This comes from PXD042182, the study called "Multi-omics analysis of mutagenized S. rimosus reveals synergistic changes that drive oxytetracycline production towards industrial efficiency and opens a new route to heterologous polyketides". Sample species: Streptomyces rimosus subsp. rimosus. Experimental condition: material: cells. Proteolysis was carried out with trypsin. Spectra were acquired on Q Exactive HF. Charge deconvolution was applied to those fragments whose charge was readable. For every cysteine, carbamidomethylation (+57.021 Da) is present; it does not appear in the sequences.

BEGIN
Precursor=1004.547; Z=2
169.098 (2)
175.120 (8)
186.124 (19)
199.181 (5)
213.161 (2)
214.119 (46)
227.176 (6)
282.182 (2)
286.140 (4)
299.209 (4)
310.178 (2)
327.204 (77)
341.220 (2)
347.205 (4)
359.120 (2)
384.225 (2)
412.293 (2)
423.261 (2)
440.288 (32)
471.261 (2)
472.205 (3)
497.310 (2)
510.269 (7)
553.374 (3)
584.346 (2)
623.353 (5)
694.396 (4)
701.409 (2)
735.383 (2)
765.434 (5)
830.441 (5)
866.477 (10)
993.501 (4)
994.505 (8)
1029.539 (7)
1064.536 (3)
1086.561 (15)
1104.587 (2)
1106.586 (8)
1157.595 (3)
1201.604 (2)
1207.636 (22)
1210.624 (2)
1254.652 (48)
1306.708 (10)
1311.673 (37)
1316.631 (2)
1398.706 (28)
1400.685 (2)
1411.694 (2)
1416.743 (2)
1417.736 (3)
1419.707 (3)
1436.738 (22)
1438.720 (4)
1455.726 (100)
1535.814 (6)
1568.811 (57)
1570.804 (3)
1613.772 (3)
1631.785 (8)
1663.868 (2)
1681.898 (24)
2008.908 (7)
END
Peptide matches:
1. NVIIIGSGPAGYTAALYTAR (0.99)
Mods: none
Molecular formula: C91H146N24O27
Calculated monoisotopic mass: 2007.0789 Da
Explained intensity: 78%
Backbone bonds with an ion: 17 of 19
Species: Streptomyces rimosus
Order taken from the database: N1-V2, T18-A19
Peak labels:
1455.726	y(15)
327.204	b(3)
1568.811	y(16)
1254.652	y(12)
214.119	b(2)
1311.673	y(13)
440.288	b(4)
1398.706	y(14)
1681.898	y(17)
186.124	a(2)
1086.561	y(10)
866.477	y(8)
175.120	y(1)
1029.539	y(9)
510.269	y(4)
227.176	II internal
623.353	y(5)
765.434	y(7)
199.181	II-CO internal
347.205	y(3)
694.396	y(6)
299.209	a(3)
1157.595	y(11)
553.374	b(5)
169.098	PA internal
213.161	VI internal
412.293	a(4)
423.261	b(4)-NH3
310.178	b(3)-NH3